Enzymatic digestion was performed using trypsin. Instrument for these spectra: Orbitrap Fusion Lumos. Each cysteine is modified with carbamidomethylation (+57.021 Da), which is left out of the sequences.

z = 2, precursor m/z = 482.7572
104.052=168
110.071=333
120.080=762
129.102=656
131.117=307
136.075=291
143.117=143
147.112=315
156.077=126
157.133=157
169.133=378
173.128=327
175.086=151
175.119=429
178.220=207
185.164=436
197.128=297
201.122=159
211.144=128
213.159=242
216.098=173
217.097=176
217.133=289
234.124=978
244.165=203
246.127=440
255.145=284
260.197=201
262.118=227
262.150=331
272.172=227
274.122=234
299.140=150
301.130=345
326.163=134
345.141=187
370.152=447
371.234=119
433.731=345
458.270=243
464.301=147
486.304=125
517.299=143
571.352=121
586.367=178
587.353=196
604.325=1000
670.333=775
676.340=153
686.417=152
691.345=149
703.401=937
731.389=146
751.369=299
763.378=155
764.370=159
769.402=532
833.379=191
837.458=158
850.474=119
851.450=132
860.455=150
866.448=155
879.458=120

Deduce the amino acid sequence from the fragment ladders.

The precursor's neutral mass is 963.500 Da, given m/z 482.7572 and charge 2+.

The y series goes from the C-terminus, and its starting value is water plus a proton (19.018):
y1 147.112: +128.094 = K
y2 260.197: +113.085 = L/I
y4 517.299: +257.102 = a gap that fits A + W, or C(+57.02) + P, or E + Q (order open)
y5 604.325: +87.026 = S
y6 703.401: +99.076 = V
y7 850.474: +147.073 = F
Delta mass, final y ion to intact peptide (MH+): 114.03 = N

So far the sequence reads NFVS<257.102>LK, with masses in place of the unread parts. L is written for L/I.

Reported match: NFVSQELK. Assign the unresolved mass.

- QE: calculated 257.101, observed 257.102
Peptide mass: 963.503 Da (calculated).

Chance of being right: 99%
Annotation:
147.112,y1+
260.197,y2+
517.299,y4+
604.325,y5+
703.401,y6+
850.474,y7+
262.118,b2+
129.102,y1-H2O+
371.234,y3-H2O+
234.124,a2+
345.141,internal SQE
120.080,Imm-F